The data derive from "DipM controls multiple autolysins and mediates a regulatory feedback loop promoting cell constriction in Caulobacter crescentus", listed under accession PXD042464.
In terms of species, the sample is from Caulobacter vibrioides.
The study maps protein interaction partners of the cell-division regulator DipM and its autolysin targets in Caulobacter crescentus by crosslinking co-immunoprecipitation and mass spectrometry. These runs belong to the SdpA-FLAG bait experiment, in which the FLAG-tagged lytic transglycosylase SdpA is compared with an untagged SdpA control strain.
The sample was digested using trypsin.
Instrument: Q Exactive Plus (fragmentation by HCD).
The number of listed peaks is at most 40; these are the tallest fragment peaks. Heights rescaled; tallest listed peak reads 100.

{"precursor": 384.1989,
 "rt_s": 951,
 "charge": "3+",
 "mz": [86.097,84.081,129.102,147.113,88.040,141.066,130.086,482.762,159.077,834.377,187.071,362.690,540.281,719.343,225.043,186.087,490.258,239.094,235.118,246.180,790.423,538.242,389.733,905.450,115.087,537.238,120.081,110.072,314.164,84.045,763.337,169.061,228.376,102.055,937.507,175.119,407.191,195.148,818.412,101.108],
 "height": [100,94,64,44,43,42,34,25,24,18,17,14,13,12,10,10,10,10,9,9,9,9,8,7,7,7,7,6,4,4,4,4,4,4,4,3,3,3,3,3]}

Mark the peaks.
147.113 (y1); 246.180 (y2); 389.733 (y7++); 482.762 (y9++); 540.281 (y10++); 187.071 (b2); 834.377 (b8); 129.102 (y1-H2O); 130.086 (y1-NH3); 169.061 (b2-H2O); 159.077 (a2); 84.081 (imm K-NH3); 88.040 (imm D); 101.108 (imm K); 120.081 (imm F)

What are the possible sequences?
ADADRFTGAVK (high, 99%)

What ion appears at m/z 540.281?
m/z 540.281: y10++, the last 10 residues (DADRFTGAVK), charge 2+.